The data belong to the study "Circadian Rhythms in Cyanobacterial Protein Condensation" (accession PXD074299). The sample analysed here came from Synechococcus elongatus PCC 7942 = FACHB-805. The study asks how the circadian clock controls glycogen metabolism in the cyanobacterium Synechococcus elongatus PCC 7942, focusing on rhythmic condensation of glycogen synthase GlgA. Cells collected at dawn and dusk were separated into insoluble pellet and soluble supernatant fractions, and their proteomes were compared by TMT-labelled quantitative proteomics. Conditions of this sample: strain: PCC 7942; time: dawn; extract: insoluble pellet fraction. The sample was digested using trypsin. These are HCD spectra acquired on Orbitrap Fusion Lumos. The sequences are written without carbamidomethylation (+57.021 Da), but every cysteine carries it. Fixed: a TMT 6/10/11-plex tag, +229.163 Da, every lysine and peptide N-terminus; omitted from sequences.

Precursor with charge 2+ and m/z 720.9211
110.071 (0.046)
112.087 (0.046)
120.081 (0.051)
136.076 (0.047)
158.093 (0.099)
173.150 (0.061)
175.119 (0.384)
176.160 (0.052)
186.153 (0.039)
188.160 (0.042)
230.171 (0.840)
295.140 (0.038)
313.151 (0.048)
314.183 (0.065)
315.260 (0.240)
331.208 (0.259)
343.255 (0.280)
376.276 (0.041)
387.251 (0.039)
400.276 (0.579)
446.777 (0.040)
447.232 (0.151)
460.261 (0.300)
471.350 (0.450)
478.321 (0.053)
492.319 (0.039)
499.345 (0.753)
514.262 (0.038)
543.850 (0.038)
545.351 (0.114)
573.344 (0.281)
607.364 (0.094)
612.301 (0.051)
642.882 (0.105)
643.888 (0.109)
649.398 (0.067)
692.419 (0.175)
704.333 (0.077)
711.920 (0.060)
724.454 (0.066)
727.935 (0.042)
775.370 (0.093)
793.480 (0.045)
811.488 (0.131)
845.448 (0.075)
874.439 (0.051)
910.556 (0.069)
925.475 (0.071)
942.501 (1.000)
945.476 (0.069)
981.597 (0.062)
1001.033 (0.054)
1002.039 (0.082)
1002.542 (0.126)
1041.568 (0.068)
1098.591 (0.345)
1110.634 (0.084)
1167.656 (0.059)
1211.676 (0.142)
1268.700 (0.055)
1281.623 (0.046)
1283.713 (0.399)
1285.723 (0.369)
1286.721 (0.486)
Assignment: LGVPGASVAEGVR 99%
Formula: C60[13C]4H110N17[15N]O19; Error: -1.6 ppm; Intensity explained: 60%; Precursor neutral mass: 1439.828 Da; Cleavage: one end was not made by the enzyme; Residues whose order the peaks leave open: G5-A6
Fragment assignments:
  175.119 y1
  331.208 y3
  845.448 y9
  942.501 y10
  1041.568 y11
  1098.591 y12
  343.255 b1
  400.276 b2
  499.345 b3
  724.454 b6
  811.488 b7
  910.556 b8
  981.597 b9
  1110.634 b10
  1167.656 b11
  158.093 y1-NH3
  314.183 y3-NH3
  514.262 y5-NH3
  925.475 y10-NH3
  793.480 b7-H2O
  315.260 a1
  471.350 a3
  711.920 prec-H2O(2+)
  313.151 int(PGAS)
  112.087 imm. R-NH3
  230.171 intact tag